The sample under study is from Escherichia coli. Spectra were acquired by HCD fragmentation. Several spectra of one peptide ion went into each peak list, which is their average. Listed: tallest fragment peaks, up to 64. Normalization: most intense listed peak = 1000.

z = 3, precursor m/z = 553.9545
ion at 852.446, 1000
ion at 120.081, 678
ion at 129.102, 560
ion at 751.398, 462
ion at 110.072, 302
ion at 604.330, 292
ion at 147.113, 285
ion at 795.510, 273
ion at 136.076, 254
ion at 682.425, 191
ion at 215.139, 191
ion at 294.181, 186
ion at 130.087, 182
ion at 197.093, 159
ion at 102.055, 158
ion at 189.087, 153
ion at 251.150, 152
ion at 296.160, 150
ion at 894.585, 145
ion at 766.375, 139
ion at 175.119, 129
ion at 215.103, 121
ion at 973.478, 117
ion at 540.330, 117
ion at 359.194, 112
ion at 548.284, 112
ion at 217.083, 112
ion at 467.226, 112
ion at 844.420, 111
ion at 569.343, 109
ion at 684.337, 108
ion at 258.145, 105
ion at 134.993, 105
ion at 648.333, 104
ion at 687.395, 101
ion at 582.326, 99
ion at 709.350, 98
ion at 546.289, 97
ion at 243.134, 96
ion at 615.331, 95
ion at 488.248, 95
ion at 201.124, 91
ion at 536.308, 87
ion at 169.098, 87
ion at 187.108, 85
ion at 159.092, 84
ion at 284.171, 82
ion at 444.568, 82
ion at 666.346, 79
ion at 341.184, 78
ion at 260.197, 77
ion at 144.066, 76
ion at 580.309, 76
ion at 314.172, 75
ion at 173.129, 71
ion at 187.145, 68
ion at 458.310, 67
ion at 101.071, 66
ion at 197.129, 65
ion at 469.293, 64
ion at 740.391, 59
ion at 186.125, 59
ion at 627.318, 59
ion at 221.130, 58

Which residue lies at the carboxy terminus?
Residue: lysine (K).

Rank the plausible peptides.
KPQDLFDEFAGKHK
Match confidence: 0.99

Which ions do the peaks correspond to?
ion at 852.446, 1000 ?
ion at 120.081, 678 immonium F
ion at 129.102, 560 y1-H2O
ion at 751.398, 462 ?
ion at 110.072, 302 immonium H
ion at 604.330, 292 ?
ion at 147.113, 285 y1
ion at 795.510, 273 ?
ion at 136.076, 254 ?
ion at 682.425, 191 ?
ion at 215.139, 191 ?
ion at 294.181, 186 ?
ion at 130.087, 182 y1-NH3
ion at 197.093, 159 ?
ion at 102.055, 158 immonium E
ion at 189.087, 153 ?
ion at 251.150, 152 ?
ion at 296.160, 150 ?
ion at 894.585, 145 ?
ion at 766.375, 139 y13++
ion at 175.119, 129 ?
ion at 215.103, 121 ?
ion at 973.478, 117 b8
ion at 540.330, 117 y5
ion at 359.194, 112 ?
ion at 548.284, 112 prec-NH3+++
ion at 217.083, 112 ?
ion at 467.226, 112 ?
ion at 844.420, 111 b7
ion at 569.343, 109 ?
ion at 684.337, 108 ?
ion at 258.145, 105 ?
ion at 134.993, 105 ?
ion at 648.333, 104 ?
ion at 687.395, 101 y6
ion at 582.326, 99 b5
ion at 709.350, 98 y12-NH3++
ion at 546.289, 97 ?
ion at 243.134, 96 ?
ion at 615.331, 95 ?
ion at 488.248, 95 ?
ion at 201.124, 91 ?
ion at 536.308, 87 ?
ion at 169.098, 87 b3-NH3++
ion at 187.108, 85 ?
ion at 159.092, 84 ?
ion at 284.171, 82 y2
ion at 444.568, 82 ?
ion at 666.346, 79 ?
ion at 341.184, 78 ?
ion at 260.197, 77 ?
ion at 144.066, 76 ?
ion at 580.309, 76 ?
ion at 314.172, 75 ?
ion at 173.129, 71 ?
ion at 187.145, 68 ?
ion at 458.310, 67 ?
ion at 101.071, 66 immonium Q
ion at 197.129, 65 ?
ion at 469.293, 64 y4
ion at 740.391, 59 ?
ion at 186.125, 59 ?
ion at 627.318, 59 ?
ion at 221.130, 58 ?

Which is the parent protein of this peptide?
2-oxoglutarate dehydrogenase E1 component (sucA, P0AFG3), residues 274 to 287.

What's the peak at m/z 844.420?
The annotation at m/z 844.420 is b7, which stands for the first 7 residues (KPQDLFD), charge 1+.

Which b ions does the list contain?
b5, b7 and b8.

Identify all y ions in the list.
y1, y2, y4, y5, y6 and y13.